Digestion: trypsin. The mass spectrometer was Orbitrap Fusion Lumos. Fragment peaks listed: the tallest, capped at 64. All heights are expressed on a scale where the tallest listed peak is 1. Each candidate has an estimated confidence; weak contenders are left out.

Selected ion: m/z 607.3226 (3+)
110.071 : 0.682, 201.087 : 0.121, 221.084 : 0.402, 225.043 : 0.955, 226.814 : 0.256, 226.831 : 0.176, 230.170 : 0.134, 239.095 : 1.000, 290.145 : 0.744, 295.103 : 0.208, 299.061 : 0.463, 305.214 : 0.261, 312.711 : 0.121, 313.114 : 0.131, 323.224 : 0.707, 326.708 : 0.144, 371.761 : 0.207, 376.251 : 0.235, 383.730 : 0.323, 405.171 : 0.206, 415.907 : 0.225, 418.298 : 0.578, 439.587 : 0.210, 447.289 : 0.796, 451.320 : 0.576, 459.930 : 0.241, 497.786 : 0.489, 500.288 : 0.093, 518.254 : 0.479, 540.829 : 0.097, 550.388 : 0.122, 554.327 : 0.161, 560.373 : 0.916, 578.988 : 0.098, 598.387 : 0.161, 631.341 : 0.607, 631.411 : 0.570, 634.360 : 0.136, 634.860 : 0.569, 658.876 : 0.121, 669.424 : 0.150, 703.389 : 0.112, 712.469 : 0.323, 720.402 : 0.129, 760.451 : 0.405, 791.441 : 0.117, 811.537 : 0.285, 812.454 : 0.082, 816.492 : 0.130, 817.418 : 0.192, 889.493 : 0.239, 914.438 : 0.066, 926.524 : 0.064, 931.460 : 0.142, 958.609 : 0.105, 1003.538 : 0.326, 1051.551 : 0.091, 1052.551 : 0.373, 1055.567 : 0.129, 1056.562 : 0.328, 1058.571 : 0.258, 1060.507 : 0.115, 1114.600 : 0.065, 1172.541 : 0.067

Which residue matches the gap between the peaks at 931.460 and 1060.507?
The gap amounts to 129.047; the matching residue is glutamate (E) at residue mass 129.043.

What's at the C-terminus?
The residue is arginine (R).

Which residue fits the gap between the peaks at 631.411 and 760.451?
Observed 129.040, residue mass 129.043, matched to glutamate (E).

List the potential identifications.
(+304.21)-AAIAEENWLLDDR
Assignment confidence: 99%

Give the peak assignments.
290.145: y(2); 405.171: y(3); 518.254: y(4); 631.341: y(5); 817.418: y(6); 931.460: y(7); 1060.507: y(8); 376.251: b(1); 447.289: b(2); 560.373: b(3); 631.411: b(4); 760.451: b(5); 889.493: b(6); 1003.538: b(7); 914.438: y(7)-NH3; 305.214: whole tag

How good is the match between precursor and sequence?
Theoretical m/z = 607.3218, thus error = +1.3 ppm.

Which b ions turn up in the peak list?
b1, b2, b3, b4, b5, b6 and b7.